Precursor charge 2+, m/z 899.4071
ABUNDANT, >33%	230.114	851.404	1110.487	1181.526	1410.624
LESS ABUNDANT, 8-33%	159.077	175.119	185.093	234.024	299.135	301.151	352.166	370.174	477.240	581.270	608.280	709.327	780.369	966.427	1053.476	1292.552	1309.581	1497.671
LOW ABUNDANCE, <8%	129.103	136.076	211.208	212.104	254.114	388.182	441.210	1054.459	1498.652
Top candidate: TGAASTQAGSDAATMNSTR
Reliability: almost certain, 99%
PTMs: none
Chemical formula: C68H116N24O31S
Bond coverage: 15 of 18
Protein match: Splicing factor U2AF family SnRNP auxilary factor large subunit, RRM domain-containing protein (BN1205_010950, A0A125YLP2)
Position in protein: 246-264
Taxon: Toxoplasma gondii
Interpreted peaks: {"1110.49": "y11", "1181.53": "y12", "230.11": "b3", "851.40": "y8", "1410.62": "y14", "159.08": "b2", "1309.58": "y13", "780.37": "y7", "1053.48": "y10", "1497.67": "y15", "709.33": "y6", "966.43": "y9", "301.15": "b4", "477.24": "y4", "370.17": "b5-H2O", "1292.55": "y13-NH3", "175.12": "y1", "608.28": "y5", "212.10": "b3-H2O", "388.18": "b5"}

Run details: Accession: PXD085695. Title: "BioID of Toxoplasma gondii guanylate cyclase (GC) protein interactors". Origin (species): Toxoplasma gondii RH. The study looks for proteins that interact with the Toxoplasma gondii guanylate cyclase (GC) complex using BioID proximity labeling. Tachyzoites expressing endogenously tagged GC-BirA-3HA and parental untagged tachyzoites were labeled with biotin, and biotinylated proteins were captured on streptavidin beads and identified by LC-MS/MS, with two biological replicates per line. Experimental condition: strain: RH; material: tachyzoites (purified from human foreskin fibroblasts); treatment: biotin 160 µM; time: 18 h; medium: D10 medium on human foreskin fibroblasts; extract: streptavidin pull-down of biotinylated proteins, on-bead trypsin digest. The sample was digested using trypsin. Spectrometer: Q Exactive.